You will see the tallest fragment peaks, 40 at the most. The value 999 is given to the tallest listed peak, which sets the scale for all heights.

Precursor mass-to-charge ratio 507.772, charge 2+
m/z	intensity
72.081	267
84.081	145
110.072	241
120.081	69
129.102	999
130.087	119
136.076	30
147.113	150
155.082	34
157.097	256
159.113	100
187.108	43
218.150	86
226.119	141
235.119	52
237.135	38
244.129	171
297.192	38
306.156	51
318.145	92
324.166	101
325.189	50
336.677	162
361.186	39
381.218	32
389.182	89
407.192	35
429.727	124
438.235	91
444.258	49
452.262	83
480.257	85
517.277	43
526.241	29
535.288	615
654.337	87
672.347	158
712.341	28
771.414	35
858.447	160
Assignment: GVSVHPGYAK
Posterior probability: 99%
Calculated mass: 1013.5294 Da; Matched intensity: 92%; Cleavages seen: 8 of 9; Protein: Peptidase T (pepT, D8DUS1); Location: 218-227; Organism: Segatella baroniae; Order taken from the database: G1-V2
Fragment annotation: 129.102 a2 | 535.288 y5 | 72.081 V immonium | 157.097 b2 | 110.072 H immonium | 244.129 b3 | 336.677 y6²⁺ | 858.447 y8 | 672.347 y6 | 147.113 y1 | 84.081 K-NH3 immonium | 226.119 b3-H2O | 429.727 y8²⁺ | 130.087 y1-NH3 | 324.166 int SVH | 159.113 int VS-CO | 318.145 int PGY | 438.235 y4 | 389.182 int PGYA | 218.150 y2 | 480.257 b5 | 452.262 a5 | 235.119 int HP | 306.156 int SVH-H2O | 325.189 b4-H2O | 187.108 int VS | 237.135 int VH | 771.414 y7 | 155.082 int PG | 381.218 y3 | 136.076 Y immonium

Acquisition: Origin (species): Segatella baroniae B14. The sample: strain: B14; material: cells; medium: M2-B. enzyme=trypsin. Instrument: Q Exactive HF, HCD.